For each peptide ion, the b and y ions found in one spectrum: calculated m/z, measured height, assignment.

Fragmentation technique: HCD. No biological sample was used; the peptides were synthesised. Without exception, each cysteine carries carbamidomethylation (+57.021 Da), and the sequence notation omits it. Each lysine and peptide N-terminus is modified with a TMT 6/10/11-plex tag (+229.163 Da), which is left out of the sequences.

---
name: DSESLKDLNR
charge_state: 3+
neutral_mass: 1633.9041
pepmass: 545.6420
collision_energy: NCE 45
mz_array: [175.119,289.162,345.197,402.246,432.229,437.769,494.311,517.273,537.827,559.827,561.272,617.340,645.864,648.304,673.882,730.904,761.388,874.531,1074.647]
intensity_array: [79,10,37,100,18,1,3,12,8,14,37,62,16,47,3,12,17,3,2]
annotation: ["y1","y2","b1","y3","b2","y5(2+)","y6(2+)","y4","y7(2+)","b6(2+)","b3","b7(2+)","y9(2+)","b4","b8(2+)","b9(2+)","b5","y5","y7"]

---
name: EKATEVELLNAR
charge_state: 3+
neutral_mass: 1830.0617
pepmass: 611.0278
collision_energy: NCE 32
mz_array: [175.119,246.156,358.739,359.213,360.199,394.258,444.781,473.283,509.303,558.837,586.367,623.358,679.900,715.410,736.442,736.935,793.464,814.478,943.521]
intensity_array: [38,5,13,7,7,16,21,8,56,31,28,100,69,18,20,41,16,23,11]
annotation: ["y1","y2","b2(2+)","b1","y3","b3(2+)","b4(2+)","y4","b5(2+)","b6(2+)","y5","b7(2+)","b8(2+)","y6","b9(2+)","y11(2+)","b10(2+)","y7","y8"]

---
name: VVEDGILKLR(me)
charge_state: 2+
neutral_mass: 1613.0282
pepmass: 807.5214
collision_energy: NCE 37
mz_array: [189.135,302.219,329.239,428.307,471.837,529.350,557.350,643.406,656.916,659.477,672.377,713.458,729.398,772.561,842.482,942.666,955.566,1057.693,1186.736,1285.804,1312.824,1425.908]
intensity_array: [61,5,100,39,39,12,22,9,24,5,63,12,11,7,11,72,9,13,14,32,9,9]
annotation: ["y1","y2","b1","b2","y6(2+)","y7(2+)","b3","y9(2+)","b8(2+)","y3","b4","b9(2+)","b5","y4","b6","y6","b7","y7","y8","y9","b8","b9"]

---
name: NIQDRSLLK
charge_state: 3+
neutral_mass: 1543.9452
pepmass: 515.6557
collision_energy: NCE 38
mz_array: [245.184,344.213,376.276,423.292,428.746,457.297,472.262,480.806,489.360,528.804,544.835,585.356,601.377,602.444,689.476,700.383,1056.600]
intensity_array: [2,31,85,100,42,33,8,2,77,10,8,38,17,22,42,45,1]
annotation: ["y2(2+)","b1","y1","y5(2+)","b5(2+)","b2","b6(2+)","y6(2+)","y2","b7(2+)","y7(2+)","b3","y8(2+)","y3","y4","b4","b7"]

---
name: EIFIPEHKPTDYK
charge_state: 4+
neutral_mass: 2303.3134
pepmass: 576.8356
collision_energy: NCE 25
mz_array: [426.737,449.599,484.959,524.964,539.339,548.305,589.334,605.366,619.365,673.895,726.934,732.449,738.417,786.943,852.466,958.545]
intensity_array: [44,22,100,78,11,22,22,33,56,22,44,56,11,67,67,11]
annotation: ["y5(2+)","y7(3+)","b8(3+)","y9(3+)","y2","b7(2+)","b11(3+)","y6(2+)","b3","y7(2+)","b8(2+)","b4","y8(2+)","y9(2+)","y5","b6"]

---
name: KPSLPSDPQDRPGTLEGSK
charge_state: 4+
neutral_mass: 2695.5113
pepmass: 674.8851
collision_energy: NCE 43
mz_array: [294.218,342.744,376.276,386.260,442.802,463.308,491.328,509.293,520.329,534.845,587.343,587.428,592.358,644.857,649.372,684.481,704.914,708.886,757.412,762.456,771.513,814.926,858.442,863.504,884.597,906.968,920.525,1017.578,1055.552,1173.679,1183.709,1513.817]
intensity_array: [31,6,16,60,32,7,3,4,36,8,25,38,71,2,16,1,2,2,100,9,7,1,2,4,7,6,4,22,5,2,5,2]
annotation: ["b1(2+)","b2(2+)","y1","b3(2+)","b4(2+)","y2","b5(2+)","y8(2+)","y3","b6(2+)","y9(2+)","b1","b7(2+)","y10(2+)","y4","b2","b9(2+)","y11(2+)","y12(2+)","y5","b3","y13(2+)","y14(2+)","y6","b4","y15(2+)","y7","y8","y18(2+)","y9","b7","y12"]

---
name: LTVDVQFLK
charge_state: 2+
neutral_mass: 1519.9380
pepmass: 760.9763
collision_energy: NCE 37
mz_array: [343.254,376.276,444.302,489.360,543.370,636.428,658.397,757.466,764.487,863.555,885.524,978.582,1032.593,1077.651,1145.677,1178.698]
intensity_array: [46,61,38,32,19,34,100,28,27,42,41,27,25,14,13,27]
annotation: ["b1","y1","b2","y2","b3","y3","b4","b5","y4","y5","b6","y6","b7","y7","b8","y8"]

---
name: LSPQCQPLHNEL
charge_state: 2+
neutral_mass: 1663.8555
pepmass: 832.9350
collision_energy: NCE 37
mz_array: [343.254,375.187,430.286,512.246,527.339,618.296,625.330,645.845,655.398,702.866,722.383,767.388,815.428,943.487,1010.472,1040.540,1153.624,1235.584,1290.683,1322.616]
intensity_array: [32,4,64,37,2,1,2,15,57,15,14,8,42,100,2,13,44,4,1,2]
annotation: ["b1","y3","b2","y4","b3","y10(2+)","y5","b9(2+)","b4","b10(2+)","y6","b11(2+)","b5","b6","y8","b7","b8","y10","b9","y11"]

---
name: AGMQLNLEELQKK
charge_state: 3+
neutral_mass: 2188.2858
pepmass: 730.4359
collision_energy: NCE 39
mz_array: [301.207,358.229,367.270,376.276,431.300,487.842,489.269,552.363,616.884,617.328,673.426,730.412,733.534,786.990,844.455,861.592,907.516,945.050,957.539,974.676,1086.582,1103.719,1215.624,1232.761,1328.708,1456.767,1459.888,1572.973]
intensity_array: [30,51,4,55,8,12,65,7,6,100,6,87,23,3,65,14,3,2,18,11,21,12,23,13,10,5,6,3]
annotation: ["b1","b2","y2(2+)","y1","y3(2+)","y4(2+)","b3","y5(2+)","y6(2+)","b4","y7(2+)","b5","y2","y9(2+)","b6","y3","b12(2+)","y12(2+)","b7","y4","b8","y5","b9","y6","b10","b11","y8","y9"]

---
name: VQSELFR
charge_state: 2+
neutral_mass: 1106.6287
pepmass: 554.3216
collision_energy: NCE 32
mz_array: [175.119,322.187,329.239,435.271,457.297,544.329,651.346,673.372,779.405,786.456,933.524]
intensity_array: [89,6,25,34,17,15,13,100,41,91,61]
annotation: ["y1","y2","b1","y3","b2","b3","y5","b4","y6","b5","b6"]

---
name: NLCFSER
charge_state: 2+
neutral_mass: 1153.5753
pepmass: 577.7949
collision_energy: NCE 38
mz_array: [175.119,304.162,344.213,391.194,457.297,538.262,617.328,698.293,764.396,811.377,851.428,980.471]
intensity_array: [100,7,45,5,34,11,62,15,35,22,31,32]
annotation: ["y1","y2","b1","y3","b2","y4","b3","y5","b4","y6","b5","b6"]

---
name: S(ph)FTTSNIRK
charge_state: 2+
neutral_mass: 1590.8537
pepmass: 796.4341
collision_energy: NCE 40
mz_array: [376.276,397.169,423.772,532.377,598.353,645.461,846.536,947.584,1048.631,1195.700]
intensity_array: [100,9,8,11,16,9,15,19,21,15]
annotation: ["y1","b1","y5(2+)","y2","y8(2+)","y3","y5","y6","y7","y8"]